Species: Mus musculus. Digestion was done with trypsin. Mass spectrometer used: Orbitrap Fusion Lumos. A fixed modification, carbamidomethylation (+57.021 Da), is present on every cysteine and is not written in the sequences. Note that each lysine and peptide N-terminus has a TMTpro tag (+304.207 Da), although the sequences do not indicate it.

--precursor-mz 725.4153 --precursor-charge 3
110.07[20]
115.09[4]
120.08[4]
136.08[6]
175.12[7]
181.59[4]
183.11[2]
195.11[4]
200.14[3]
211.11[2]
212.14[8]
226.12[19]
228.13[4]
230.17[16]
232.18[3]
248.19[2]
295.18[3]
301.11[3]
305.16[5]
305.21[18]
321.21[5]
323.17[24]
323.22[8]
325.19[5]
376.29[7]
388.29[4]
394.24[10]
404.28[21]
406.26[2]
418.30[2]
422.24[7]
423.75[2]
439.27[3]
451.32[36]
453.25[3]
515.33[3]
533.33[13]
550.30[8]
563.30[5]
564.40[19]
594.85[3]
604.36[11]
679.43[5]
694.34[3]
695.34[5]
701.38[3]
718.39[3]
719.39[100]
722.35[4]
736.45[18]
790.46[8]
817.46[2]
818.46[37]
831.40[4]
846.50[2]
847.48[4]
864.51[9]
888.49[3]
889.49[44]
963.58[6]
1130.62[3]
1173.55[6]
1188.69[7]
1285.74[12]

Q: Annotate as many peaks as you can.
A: 451.32 = y1, 564.40 = y2, 679.43 = y3, 736.45 = y4, 864.51 = y5, 963.58 = y6, 1188.69 = y8, 594.85 = y8 2+, 1285.74 = y9, 404.28 = b1, 533.33 = b2, 604.36 = b3, 719.39 = b4, 818.46 = b5, 889.49 = b6, 846.50 = y5-H2O, 847.48 = y5-NH3, 423.75 = y5-H2O 2+, 701.38 = b4-H2O, 376.29 = a1, 790.46 = a5, 195.11 = internal PP, 200.14 = internal QV-CO, 226.12 = internal PQ, 228.13 = internal QV, 301.11 = internal QGD, 323.17 = internal PPQ, 325.19 = internal PQV, 422.24 = internal PPQV, 453.25 = internal PQVQ, 550.30 = internal PPQVQ, 305.21 = cleaved tag

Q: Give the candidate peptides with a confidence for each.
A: VEADVAPPQVQGDLK
Conf.: 0.99

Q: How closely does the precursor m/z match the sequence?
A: theoretical_mz=725.4153; error=0.0 ppm.

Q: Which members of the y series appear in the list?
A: y1, y2, y3, y4, y5, y6, y8 and y9.

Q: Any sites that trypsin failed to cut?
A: Missed sites: 0.